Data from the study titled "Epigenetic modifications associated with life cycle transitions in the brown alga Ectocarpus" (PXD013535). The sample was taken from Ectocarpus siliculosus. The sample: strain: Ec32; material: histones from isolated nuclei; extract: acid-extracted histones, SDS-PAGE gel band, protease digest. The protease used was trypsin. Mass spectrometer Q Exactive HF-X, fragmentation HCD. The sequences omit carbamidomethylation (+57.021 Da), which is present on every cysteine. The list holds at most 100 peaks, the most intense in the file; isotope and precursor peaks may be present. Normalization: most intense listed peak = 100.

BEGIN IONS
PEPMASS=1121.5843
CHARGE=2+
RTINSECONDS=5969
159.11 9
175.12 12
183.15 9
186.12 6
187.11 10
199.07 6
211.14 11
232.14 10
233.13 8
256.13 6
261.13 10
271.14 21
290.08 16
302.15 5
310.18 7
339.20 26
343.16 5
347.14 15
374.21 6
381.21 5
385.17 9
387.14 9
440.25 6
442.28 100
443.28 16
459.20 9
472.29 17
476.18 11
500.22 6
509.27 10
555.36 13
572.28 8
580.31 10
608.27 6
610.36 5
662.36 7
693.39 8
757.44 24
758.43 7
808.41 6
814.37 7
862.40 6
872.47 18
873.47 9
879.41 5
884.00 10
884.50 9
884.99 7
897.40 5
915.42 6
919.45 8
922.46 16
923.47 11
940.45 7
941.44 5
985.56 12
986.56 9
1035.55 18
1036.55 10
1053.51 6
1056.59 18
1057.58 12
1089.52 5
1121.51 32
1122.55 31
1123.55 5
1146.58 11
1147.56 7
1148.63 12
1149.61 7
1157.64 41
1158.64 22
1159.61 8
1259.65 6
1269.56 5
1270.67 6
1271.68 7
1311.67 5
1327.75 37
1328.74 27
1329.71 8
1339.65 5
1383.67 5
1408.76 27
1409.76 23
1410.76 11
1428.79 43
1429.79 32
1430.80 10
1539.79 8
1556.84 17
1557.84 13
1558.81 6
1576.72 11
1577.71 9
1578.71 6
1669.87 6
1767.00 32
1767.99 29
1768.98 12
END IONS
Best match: SVCEPLQTGITAIDAMIPIGR
Estimated probability: 0.99
Theoretical neutral mass: 2241.1497 Da; Precursor error: +1.9 ppm; Explained intensity: 58%; Backbone bonds with an ion: 15 of 20; Protein: ATP synthase subunit alpha, chloroplastic (atpA, D1J797)
Peak labels:
* 159.11 = a2
* 175.12 = y1
* 183.15 = PL-CO internal
* 187.11 = b2
* 211.14 = PL internal
* 232.14 = y2
* 290.08 = CE internal
* 339.20 = PLQ internal
* 347.14 = b3
* 387.14 = CEP internal
* 440.25 = PLQT internal
* 442.28 = y4
* 443.28 = y4 isotope
* 476.18 = b4
* 500.22 = CEPL internal
* 555.36 = y5
* 610.36 = PLQTGI internal
* 757.44 = y7
* 814.37 = b7
* 872.47 = y8
* 873.47 = y8 isotope
* 884.00 = y17^2+
* 884.50 = y17^2+ isotope
* 897.40 = b8-H2O
* 915.42 = b8
* 985.56 = y9
* 986.56 = y9 isotope
* 1056.59 = y10
* 1057.58 = y10 isotope
* 1157.64 = y11
* 1158.64 = y11 isotope
* 1327.75 = y13
* 1328.74 = y13 isotope
* 1428.79 = y14
* 1429.79 = y14 isotope
* 1430.80 = y14 2nd isotope
* 1539.79 = y15-NH3
* 1556.84 = y15
* 1557.84 = y15 isotope
* 1767.00 = y17
* 1767.99 = y17 isotope
* 1768.98 = y17 2nd isotope
Likely also present: AAQMGILAMMVHEQLSNQPYIINDLAGAAYK, 3+, precursor 1121.23. Ions: b3 271.14, y2 310.18, y3 381.21, b5 459.20, y5 509.27, b6 572.28, y6 580.31, y7 693.39, y10 1035.55, y11 1148.63, b13 1383.67, y13 1408.76